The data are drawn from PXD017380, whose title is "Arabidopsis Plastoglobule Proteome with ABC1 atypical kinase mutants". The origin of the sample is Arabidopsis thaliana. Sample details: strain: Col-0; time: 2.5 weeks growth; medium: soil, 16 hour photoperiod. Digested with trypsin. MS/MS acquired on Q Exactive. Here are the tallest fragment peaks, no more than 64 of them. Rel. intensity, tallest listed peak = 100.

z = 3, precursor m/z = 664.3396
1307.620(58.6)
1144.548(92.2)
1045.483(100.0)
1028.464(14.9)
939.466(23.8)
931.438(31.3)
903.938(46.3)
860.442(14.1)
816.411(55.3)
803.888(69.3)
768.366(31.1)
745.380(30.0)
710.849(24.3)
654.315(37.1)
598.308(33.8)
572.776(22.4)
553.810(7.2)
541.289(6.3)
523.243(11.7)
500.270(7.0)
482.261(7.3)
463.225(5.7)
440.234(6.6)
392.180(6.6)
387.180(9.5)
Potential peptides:
  LASLADLYVNDAFGTAH(cam)R: favoured, 70%
Identified fragments: 440.234 = y3, 541.289 = y4, 598.308 = y5, 745.380 = y6, 816.411 = y7, 931.438 = y8, 1045.483 = y9, 523.243 = y9 2+, 1144.548 = y10, 572.776 = y10 2+, 1307.620 = y11, 654.315 = y11 2+, 710.849 = y12 2+, 768.366 = y13 2+, 803.888 = y14 2+, 860.442 = y15 2+, 903.938 = y16 2+, 939.466 = y17 2+, 1028.464 = y9-NH3, 392.180 = internal DLY